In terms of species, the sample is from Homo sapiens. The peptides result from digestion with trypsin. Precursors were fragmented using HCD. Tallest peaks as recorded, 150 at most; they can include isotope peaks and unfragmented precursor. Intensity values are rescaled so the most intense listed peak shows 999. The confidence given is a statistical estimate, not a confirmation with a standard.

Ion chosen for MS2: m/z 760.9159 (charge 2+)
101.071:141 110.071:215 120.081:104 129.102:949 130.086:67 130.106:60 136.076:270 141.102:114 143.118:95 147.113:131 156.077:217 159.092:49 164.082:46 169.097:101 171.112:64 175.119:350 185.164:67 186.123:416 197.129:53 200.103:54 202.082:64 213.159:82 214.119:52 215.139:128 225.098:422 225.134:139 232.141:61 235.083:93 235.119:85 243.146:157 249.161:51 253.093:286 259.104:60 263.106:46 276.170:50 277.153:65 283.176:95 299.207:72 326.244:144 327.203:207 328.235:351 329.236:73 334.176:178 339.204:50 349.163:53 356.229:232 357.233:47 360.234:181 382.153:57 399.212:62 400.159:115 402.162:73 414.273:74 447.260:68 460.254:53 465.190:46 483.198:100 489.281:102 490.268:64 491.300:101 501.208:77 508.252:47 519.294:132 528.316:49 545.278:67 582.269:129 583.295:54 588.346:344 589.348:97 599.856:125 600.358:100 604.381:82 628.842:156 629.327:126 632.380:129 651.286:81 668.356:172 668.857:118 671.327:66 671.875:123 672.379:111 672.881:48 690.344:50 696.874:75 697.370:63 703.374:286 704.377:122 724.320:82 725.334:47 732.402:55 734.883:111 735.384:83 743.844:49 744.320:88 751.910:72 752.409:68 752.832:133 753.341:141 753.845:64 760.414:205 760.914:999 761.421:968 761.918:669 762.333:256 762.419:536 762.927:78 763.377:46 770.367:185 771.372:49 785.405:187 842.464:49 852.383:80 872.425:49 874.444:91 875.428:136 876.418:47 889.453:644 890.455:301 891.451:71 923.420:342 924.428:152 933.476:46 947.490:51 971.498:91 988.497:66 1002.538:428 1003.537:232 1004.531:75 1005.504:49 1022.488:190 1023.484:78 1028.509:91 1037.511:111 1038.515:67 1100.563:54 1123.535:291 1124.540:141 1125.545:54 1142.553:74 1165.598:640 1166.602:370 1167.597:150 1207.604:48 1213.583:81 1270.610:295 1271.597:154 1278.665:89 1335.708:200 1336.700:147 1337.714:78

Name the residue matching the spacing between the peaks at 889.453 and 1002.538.
It works out to 113.085, which fits leucine or isoleucine (L/I) (residue mass 113.084).

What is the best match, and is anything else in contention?
GKGIYLWDVEGRK - 0.99

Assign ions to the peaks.
129.102 y1-18
130.086 y1-17
130.106 y1-18 isotope
136.076 imm. Y
147.113 y1
159.092 imm. W
169.097 b2-17
186.123 b2
225.134 b3-18
243.146 b3
299.207 internal KGI
328.235 a4
329.236 a4 isotope
334.176 internal GIY
339.204 b4-17
356.229 b4
357.233 b4 isotope
360.234 y3
447.260 internal GIYL
489.281 y4
491.300 a5
519.294 b5
588.346 y5
589.348 y5 isotope
604.381 a6
632.380 b6
668.356 y11(2+)
668.857 y11(2+) isotope
703.374 y6
704.377 y6 isotope
732.402 y12(2+)
751.910 parent-18(2+)
752.409 parent-18(2+) isotope
760.914 parent(2+)
761.421 parent(2+) isotope
761.918 parent(2+) 2nd isotope
762.419 parent(2+) 3rd isotope
872.425 y7-17
889.453 y7
890.455 y7 isotope
891.451 y7 2nd isotope
933.476 b8
1002.538 y8
1003.537 y8 isotope
1165.598 y9
1166.602 y9 isotope
1167.597 y9 2nd isotope
1335.708 y11
1336.700 y11 isotope
1337.714 y11 2nd isotope

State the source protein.
Ornithine aminotransferase, mitochondrial (OAT, P04181), residues 65 to 77.

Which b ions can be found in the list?
b2, b3, b4, b5, b6 and b8.

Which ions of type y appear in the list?
y1, y3, y4, y5, y6, y7, y8, y9, y11 and y12.

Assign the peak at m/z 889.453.
m/z 889.453 is labelled y7, which refers to the last 7 residues (WDVEGRK), charge 1+.